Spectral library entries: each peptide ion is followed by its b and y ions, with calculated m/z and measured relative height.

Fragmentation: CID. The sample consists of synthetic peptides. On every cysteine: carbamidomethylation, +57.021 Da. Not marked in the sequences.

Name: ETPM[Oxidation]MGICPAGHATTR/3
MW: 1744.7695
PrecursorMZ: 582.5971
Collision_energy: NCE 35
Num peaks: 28
175.119 1 y1
224.629 1 y4++
231.098 1 b2
276.167 1 y2
293.159 1 y5++
321.670 1 y6++
328.150 1 b3
357.188 1 y7++
377.214 1 y3
405.714 4 y8++
448.251 1 y4
475.186 1 b4
485.730 22 y9++
542.272 3 y10++
570.783 100 y11++
606.226 1 b5
636.303 3 y12++
642.332 1 y6
663.248 1 b6
709.820 1 y13++
713.369 1 y7
758.347 15 y14++
776.332 1 b7
786.336 1 b15++
810.422 1 y8
936.362 1 b8
1033.415 1 b9
1104.452 1 b10

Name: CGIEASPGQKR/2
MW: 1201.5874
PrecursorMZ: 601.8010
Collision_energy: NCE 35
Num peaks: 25
175.119 6 y1
218.059 12 b2
293.177 1 y5++
303.214 13 y2
331.143 45 b3
336.693 3 y6++
372.212 6 y7++
431.272 3 y3
436.733 9 y8++
460.186 17 b4
488.294 11 y4
493.275 22 y9++
521.786 10 y10++
531.223 14 b5
585.347 100 y5
618.255 9 b6
672.379 66 y6
715.308 2 b7
743.416 61 y7
772.329 2 b8
872.458 70 y8
900.388 5 b9
985.543 7 y9
1028.483 6 b10
1042.564 1 y10

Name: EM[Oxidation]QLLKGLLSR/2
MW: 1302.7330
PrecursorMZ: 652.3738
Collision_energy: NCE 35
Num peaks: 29
262.151 8 y2
273.174 1 y5++
277.085 5 b2
337.221 1 y6++
375.235 11 y3
380.207 4 b6++
393.763 1 y7++
405.144 8 b3
408.718 4 b7++
450.305 4 y8++
465.260 2 b8++
488.319 13 y4
514.335 20 y9++
518.228 13 b4
521.802 4 b9++
545.341 100 y5
565.318 3 b10++
587.852 56 y10++
631.312 26 b5
673.436 68 y6
759.407 3 b6
786.520 44 y7
816.428 5 b7
899.604 19 y8
929.512 5 b8
1027.662 16 y9
1042.597 6 b9
1129.629 5 b10
1174.698 6 y10